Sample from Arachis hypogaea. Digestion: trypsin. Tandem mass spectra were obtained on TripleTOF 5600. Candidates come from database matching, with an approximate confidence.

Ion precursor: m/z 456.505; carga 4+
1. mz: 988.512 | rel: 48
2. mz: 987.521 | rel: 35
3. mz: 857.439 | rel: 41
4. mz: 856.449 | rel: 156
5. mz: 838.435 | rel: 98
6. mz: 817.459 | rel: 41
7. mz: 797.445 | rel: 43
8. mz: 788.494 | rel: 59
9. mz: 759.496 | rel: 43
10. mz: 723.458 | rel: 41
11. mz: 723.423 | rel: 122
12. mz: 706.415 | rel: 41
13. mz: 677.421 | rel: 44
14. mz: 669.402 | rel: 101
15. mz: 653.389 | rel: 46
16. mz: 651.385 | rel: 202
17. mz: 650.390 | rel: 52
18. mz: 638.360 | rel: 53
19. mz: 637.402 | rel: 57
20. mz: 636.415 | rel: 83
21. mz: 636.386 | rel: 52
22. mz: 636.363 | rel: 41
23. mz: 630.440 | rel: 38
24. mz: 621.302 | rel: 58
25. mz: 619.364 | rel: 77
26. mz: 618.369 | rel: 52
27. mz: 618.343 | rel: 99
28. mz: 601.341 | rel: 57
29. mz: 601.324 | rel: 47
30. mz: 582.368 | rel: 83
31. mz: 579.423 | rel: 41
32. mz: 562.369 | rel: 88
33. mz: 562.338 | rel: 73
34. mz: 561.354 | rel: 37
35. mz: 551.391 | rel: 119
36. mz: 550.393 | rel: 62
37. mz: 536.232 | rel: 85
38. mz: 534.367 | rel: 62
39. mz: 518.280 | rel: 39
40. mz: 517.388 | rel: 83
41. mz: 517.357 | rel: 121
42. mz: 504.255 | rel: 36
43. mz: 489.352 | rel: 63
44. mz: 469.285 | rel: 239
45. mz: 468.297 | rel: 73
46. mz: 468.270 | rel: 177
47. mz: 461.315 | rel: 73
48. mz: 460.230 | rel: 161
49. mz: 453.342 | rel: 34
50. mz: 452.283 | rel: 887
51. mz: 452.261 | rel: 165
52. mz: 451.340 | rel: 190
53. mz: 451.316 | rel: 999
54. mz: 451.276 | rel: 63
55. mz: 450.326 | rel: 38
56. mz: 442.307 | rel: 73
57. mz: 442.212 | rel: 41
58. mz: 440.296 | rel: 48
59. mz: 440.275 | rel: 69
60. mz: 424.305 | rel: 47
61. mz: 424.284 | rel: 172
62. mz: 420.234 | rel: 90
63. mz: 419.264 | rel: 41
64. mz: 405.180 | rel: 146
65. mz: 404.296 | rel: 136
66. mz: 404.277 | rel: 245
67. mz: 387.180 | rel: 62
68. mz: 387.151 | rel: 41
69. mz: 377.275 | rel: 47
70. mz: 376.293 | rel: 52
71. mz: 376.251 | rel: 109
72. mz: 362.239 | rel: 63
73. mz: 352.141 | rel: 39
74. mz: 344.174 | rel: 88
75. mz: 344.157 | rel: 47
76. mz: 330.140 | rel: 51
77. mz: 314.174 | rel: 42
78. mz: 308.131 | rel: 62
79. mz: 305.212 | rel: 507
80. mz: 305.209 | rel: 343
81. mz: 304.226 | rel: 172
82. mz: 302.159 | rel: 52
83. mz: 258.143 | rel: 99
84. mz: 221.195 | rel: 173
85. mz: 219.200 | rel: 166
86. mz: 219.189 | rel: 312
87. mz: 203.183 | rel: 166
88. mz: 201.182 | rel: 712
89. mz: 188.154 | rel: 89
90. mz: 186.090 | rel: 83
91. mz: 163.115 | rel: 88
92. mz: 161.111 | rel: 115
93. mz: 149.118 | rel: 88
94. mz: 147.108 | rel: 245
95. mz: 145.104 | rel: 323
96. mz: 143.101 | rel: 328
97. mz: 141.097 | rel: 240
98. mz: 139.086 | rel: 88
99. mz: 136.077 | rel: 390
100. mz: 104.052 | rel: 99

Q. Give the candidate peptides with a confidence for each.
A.
1. (itraq8)-FPSYGMLSGQK(itraq8) (confident, 99%)

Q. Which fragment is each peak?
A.
- 104.052: imm M
- 136.077: imm Y
- 258.143: internal LSG
- 305.212: intact tag
- 424.284: a1
- 451.316: y1
- 452.283: b1
- 618.343: b3-18
- 619.364: y3-17
- 636.363: b3
- 636.386: y3
- 706.415: y4-17
- 723.423: y4
- 838.435: b5-18
- 856.449: b5

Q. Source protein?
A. cysteine--tRNA ligase (Ahy_B09g099866, A0A444XV50), residues 154 to 164; the same sequence is also encoded elsewhere (other genes: 1).

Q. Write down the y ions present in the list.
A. y1, y3 and y4.

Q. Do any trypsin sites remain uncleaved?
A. There are none.